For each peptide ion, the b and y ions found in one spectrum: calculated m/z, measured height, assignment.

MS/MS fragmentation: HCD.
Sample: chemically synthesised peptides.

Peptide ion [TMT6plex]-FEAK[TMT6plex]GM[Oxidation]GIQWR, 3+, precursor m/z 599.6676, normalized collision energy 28
[175.119, 100] y1
[377.239, 25] b1
[467.792, 25] b4 2+
[506.281, 50] b2
[569.820, 25] b6 2+
[598.331, 25] b7 2+
[646.361, 50] y9 2+
[654.873, 50] b8 2+
[659.362, 25] y5
[718.902, 75] b9 2+

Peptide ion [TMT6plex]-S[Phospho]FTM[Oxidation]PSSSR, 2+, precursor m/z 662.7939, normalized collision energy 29
[175.119, 39] y1
[262.151, 11] y2
[349.183, 11] y3
[397.169, 62] b1
[533.268, 100] y5
[544.237, 5] b2
[645.285, 31] b3
[680.303, 13] y6
[781.351, 7] y7
[792.320, 19] b4
[928.419, 21] y8

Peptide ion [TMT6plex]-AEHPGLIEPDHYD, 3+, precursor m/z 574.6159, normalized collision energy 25
[284.158, 8] b3 2+
[297.108, 15] y2
[361.195, 26] b5 2+
[417.737, 28] b6 2+
[434.167, 6] y3
[474.279, 21] b7 2+
[538.801, 30] b8 2+
[567.309, 94] b3
[578.269, 100] y10 2+
[644.840, 22] b10 2+
[646.247, 26] y5
[713.370, 29] b11 2+
[775.289, 10] y6
[888.373, 11] y7
[1001.457, 7] y8

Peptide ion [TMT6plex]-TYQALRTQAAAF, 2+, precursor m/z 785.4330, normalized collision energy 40
[166.086, 37] y1
[237.123, 25] y2
[331.218, 61] b1
[481.785, 17] b6 2+
[494.281, 37] b2
[532.309, 11] b7 2+
[596.338, 21] b8 2+
[622.340, 74] b3
[631.856, 16] b9 2+
[667.375, 21] b10 2+
[693.377, 100] b4
[806.461, 57] b5
[948.526, 12] y9
[1076.585, 11] y10
[1239.648, 16] y11

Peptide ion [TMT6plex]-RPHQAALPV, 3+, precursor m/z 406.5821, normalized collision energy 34
[215.139, 38] y2
[310.695, 2] b3 2+
[374.724, 11] b4 2+
[386.271, 1] b1
[410.243, 42] b5 2+
[445.762, 100] b6 2+
[502.304, 31] b7 2+
[890.516, 3] b6

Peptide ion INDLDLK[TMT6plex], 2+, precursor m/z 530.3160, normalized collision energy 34
[228.134, 21] b2
[343.161, 66] b3
[376.276, 74] y1
[456.245, 3] b4
[489.360, 75] y2
[571.272, 4] b5
[604.387, 100] y3
[717.471, 38] y4
[832.498, 54] y5
[946.541, 13] y6

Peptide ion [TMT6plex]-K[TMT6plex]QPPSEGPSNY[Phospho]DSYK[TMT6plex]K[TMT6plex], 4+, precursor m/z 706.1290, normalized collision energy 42
[294.218, 38] b1 2+
[358.247, 100] b2 2+
[367.270, 10] y2 2+
[376.276, 43] y1
[406.773, 26] b3 2+
[448.802, 10] y3 2+
[492.318, 68] y4 2+
[498.816, 18] b5 2+
[547.276, 5] y9 3+
[549.832, 21] y5 2+
[563.337, 36] b6 2+
[587.428, 49] b1
[591.848, 30] b7 2+
[640.374, 4] b8 2+
[671.346, 11] y6 2+
[683.890, 10] b9 2+
[703.010, 8] y14 3+
[715.487, 44] b2
[728.368, 9] y7 2+
[733.534, 6] y2
[740.912, 7] b10 2+
[771.884, 11] y8 2+
[820.410, 11] y9 2+
[848.921, 14] y10 2+
[919.940, 7] b12 2+
[956.958, 12] y12 2+
[983.629, 10] y4
[1005.485, 15] y13 2+
[1054.011, 4] y14 2+
[1098.656, 8] y5
[1125.667, 6] b6
[1182.688, 6] b7

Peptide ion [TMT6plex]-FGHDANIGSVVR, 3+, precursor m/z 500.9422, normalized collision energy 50
[175.119, 26] y1
[274.187, 5] y2
[286.163, 37] b3 2+
[343.677, 46] b4 2+
[373.256, 2] y3
[377.239, 25] b1
[379.195, 6] b5 2+
[434.260, 100] b2
[436.217, 3] b6 2+
[460.288, 4] y4
[517.309, 18] y5
[571.319, 7] b3
[630.393, 3] y6
[686.346, 7] b4
[744.436, 2] y7
[815.473, 1] y8

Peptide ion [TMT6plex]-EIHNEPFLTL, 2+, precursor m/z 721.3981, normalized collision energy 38
[132.102, 4] y1
[233.150, 12] y2
[359.213, 30] b1
[426.724, 100] b5 2+
[472.297, 44] b2
[475.251, 80] b6 2+
[548.785, 19] b7 2+
[590.355, 3] y5
[605.327, 1] b8 2+
[609.356, 53] b3
[723.399, 25] b4
[852.441, 41] b5
[949.494, 2] b6
[1096.562, 3] b7